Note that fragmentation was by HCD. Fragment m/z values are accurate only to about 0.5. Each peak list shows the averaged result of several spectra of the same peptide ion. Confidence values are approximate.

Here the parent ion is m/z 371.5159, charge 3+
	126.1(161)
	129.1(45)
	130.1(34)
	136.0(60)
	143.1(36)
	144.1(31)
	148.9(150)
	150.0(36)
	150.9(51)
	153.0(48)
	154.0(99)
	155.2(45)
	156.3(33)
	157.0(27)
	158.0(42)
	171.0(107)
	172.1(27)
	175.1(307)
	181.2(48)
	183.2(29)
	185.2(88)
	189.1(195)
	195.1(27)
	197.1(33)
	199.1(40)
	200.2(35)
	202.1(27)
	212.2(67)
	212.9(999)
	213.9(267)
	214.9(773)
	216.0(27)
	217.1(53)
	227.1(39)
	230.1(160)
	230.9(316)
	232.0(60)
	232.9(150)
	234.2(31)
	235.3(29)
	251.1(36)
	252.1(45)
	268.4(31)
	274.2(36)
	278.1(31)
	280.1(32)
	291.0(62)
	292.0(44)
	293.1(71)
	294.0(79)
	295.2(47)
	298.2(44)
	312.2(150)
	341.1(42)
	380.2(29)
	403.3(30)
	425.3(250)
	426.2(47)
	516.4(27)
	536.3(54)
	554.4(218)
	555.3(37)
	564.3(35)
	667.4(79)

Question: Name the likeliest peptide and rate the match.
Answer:
  SEDNLEIHR, probability 0.99

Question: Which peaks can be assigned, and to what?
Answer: 175.1 -> y1, 312.2 -> y2, 425.3 -> y3, 554.4 -> y4, 667.4 -> y5, 217.1 -> b2, 214.9 -> b4-H2O++, 189.1 -> a2, 426.2 -> y3 13C, 555.3 -> y4 13C

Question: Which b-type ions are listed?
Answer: b2.